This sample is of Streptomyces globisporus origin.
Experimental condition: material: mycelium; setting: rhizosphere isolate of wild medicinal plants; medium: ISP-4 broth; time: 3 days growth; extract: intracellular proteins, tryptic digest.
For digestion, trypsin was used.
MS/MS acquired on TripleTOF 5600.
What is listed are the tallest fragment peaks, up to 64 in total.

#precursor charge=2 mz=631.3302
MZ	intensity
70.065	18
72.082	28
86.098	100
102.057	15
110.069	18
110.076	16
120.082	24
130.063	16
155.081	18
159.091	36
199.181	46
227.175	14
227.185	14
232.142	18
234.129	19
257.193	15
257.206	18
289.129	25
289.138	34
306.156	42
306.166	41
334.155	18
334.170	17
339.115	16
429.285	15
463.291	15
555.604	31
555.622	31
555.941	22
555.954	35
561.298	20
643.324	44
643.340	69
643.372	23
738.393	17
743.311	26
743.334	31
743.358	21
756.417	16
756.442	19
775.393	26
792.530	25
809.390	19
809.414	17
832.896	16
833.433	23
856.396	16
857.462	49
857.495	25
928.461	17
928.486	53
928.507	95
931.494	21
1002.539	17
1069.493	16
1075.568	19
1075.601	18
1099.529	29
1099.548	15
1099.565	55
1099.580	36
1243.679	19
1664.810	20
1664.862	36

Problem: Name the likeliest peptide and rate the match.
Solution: WFATLPEELR, almost certain

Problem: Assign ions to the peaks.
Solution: 86.10 (imm. L/I), 928.51 (y8), 643.34 (y5), 857.46 (y7), 306.16 (a2), 159.09 (imm. W), 120.08 (imm. F), 1075.57 (y9), 70.07 (imm. P), 334.16 (b2), 756.42 (y6)

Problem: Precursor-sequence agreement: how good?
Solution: The mass error is -3.5 ppm, as the calculated m/z is 631.3324.

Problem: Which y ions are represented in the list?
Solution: y5, y6, y7, y8 and y9.